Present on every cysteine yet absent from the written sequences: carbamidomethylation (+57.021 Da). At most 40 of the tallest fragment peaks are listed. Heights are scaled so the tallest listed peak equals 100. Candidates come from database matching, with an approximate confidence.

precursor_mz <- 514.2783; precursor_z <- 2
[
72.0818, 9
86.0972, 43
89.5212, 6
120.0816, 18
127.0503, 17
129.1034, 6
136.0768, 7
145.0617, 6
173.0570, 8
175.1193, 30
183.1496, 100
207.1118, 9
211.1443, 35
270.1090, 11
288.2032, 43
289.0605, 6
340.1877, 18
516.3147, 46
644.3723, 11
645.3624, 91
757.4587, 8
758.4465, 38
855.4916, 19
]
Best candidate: GDPLEVQ(deam)IR
Estimated confidence: 0.98
Molecular formula: C44H74N12O16; Calculated mass: 1026.5346 Da; Mass error: +7.3 ppm; Bonds covered: 6 of 8; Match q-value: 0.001; Species: Bacillus subtilis
Peak annotations: 183.1496 is int PL-CO, 645.3624 is y(5), 516.3147 is y(4), 86.0972 is imm. L/I, 288.2032 is y(2), 758.4465 is y(6), 211.1443 is int PL, 175.1193 is y(1), 855.4916 is y(7), 340.1877 is int PLE, 270.1090 is b(3), 72.0818 is imm. V, 173.0570 is b(2), 145.0617 is a(2)

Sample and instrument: The protein sample was treated with trypsin for digestion. Spectra were acquired by HCD fragmentation.